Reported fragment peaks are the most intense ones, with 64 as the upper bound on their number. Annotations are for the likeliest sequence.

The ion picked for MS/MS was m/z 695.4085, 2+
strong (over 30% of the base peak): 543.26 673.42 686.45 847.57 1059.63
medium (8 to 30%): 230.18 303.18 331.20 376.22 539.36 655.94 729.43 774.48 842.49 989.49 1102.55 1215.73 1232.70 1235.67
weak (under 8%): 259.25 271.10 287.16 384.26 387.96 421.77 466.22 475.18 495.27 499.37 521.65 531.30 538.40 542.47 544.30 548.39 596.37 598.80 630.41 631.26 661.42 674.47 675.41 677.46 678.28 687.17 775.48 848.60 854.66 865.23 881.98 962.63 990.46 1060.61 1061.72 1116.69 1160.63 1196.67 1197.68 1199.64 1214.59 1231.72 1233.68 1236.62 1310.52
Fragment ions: 548.39: y4; 661.42: y5 +I; 847.57: y6 +W; 962.63: y7 +D; 1059.63: y8 +P; 331.20: b1 +(tmt)-T; 543.26: b3 +PD; 729.43: b4 +W; 842.49: b5 +I; 989.49: b6 +F; 1102.55: b7 +L; 1215.73: b8 +L; 531.30: y4-NH3; 303.18: a1; 686.45: prec-H2O^2+; 544.30: b3 M+1; 848.60: y6 M+1; 990.46: b6 M+1; 1060.61: y8 M+1
Peptide call: (tmt)-TPDWIFLLR
Est. probability: 99%
Monoisotopic mass: 1388.8019 Da
Error: +0.4 ppm
Intensity explained: 66%
Bonds covered: 8 of 8
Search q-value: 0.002
Precursor neutral mass: 1388.802 Da
Specificity: one end was not made by the enzyme
Residues the ladder does not order: none

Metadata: Sample source (organism): Homo sapiens. Experimental condition: fraction: 5. The peptides come from proteins digested with trypsin. Instrument: Orbitrap Fusion Lumos; fragmentation: CID. The fragment scans are low resolution (about ±0.5 m/z).